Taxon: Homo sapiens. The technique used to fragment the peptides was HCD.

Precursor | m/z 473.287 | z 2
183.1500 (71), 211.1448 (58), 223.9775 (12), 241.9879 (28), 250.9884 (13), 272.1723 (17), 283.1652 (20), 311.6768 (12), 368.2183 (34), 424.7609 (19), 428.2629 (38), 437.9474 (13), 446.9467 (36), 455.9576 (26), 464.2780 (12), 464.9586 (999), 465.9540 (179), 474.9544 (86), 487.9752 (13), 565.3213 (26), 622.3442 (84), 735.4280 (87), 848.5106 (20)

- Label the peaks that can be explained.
  183.1500 a2+ | 211.1448 b2+ | 272.1723 y2+ | 283.1652 y5++ | 311.6768 y6++ | 368.2183 y7++ | 424.7609 y8++ | 428.2629 y4+ | 464.2780 prec-H2O++ | 565.3213 y5+ | 622.3442 y6+ | 735.4280 y7+ | 848.5106 y8+

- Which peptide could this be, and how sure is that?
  {"PLLGHGVPR": "99%"}